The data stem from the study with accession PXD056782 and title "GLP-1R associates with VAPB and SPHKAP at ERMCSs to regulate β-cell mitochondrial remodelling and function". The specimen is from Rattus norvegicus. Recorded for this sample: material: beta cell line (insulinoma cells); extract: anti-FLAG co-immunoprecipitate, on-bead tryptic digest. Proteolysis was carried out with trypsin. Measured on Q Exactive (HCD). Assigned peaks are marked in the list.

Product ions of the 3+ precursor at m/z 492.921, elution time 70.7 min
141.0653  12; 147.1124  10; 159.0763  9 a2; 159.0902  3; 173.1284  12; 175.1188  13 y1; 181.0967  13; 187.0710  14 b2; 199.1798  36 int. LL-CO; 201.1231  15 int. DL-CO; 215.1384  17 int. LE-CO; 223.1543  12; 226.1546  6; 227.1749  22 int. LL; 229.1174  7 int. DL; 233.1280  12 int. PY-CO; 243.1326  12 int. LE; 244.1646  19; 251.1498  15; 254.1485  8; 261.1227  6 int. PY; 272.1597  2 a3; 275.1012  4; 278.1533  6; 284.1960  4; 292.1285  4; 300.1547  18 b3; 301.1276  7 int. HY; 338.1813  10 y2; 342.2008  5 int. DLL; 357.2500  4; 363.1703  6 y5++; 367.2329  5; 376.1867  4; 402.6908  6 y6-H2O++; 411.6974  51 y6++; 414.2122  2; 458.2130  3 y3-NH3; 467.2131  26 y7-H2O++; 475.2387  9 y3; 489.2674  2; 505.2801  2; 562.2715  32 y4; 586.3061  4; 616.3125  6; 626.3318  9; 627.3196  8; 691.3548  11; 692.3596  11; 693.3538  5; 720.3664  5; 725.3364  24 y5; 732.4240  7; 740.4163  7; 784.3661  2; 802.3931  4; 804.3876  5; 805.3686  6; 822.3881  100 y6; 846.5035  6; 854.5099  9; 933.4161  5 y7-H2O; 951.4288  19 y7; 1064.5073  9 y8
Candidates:
1. ADLLLEPYSHYR, 0.99
Chemical formula: C68H101N17O20; Calculated monoisotopic mass: 1475.7409 Da; Cleavages seen: 10 of 11; From protein: Myosin heavy chain 14 (Myh14, A0A8I6A9A3); Protein positions: 321-332